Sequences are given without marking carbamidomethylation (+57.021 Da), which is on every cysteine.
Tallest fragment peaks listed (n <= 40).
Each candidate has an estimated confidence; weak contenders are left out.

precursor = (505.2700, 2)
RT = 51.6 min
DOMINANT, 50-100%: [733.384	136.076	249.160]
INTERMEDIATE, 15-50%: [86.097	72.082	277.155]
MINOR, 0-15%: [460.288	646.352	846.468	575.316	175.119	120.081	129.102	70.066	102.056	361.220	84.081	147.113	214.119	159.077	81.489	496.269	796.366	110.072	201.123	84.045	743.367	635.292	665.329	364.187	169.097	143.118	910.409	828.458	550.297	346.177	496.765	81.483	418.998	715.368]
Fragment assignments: 72.082 [immonium V] | 86.097 [immonium L/I] | 136.076 [immonium Y] | 159.077 [int. SA] | 175.119 [y1] | 201.123 [int. LS] | 249.160 [a2] | 277.155 [b2] | 346.177 [b3-H2O] | 361.220 [y3] | 364.187 [b3] | 460.288 [y4] | 496.269 [precursor-H2O^2] | 575.316 [y5] | 646.352 [y6] | 715.368 [y7-H2O] | 733.384 [y7] | 828.458 [y8-H2O] | 846.468 [y8]
Putative peptide: YLSADVSVR (99%)
Modified residues: none
Elemental formula: C44H72N12O15
Calculated mass: 1008.5240 Da
Error: +1.4 ppm
Intensity explained: 86%
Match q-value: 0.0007
Protein match: Glycerol-3-phosphate dehydrogenase (WBGene00283808, A0A8R1V394)
Taxon: Pristionchus pacificus
Measured neutral mass: 1008.525 Da
Order taken from the database: S7-V8

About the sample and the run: The study's record names Caenorhabditis briggsae and Pristionchus pacificus. Conditions of this sample: material: whole animals (gravid adults); genotype: wild type; treatment: IgG control (rabbit IgG); time: adult; extract: immunoprecipitation. Digestion of the proteins employed trypsin. Note that the data were acquired on Q Exactive Plus with HCD fragmentation.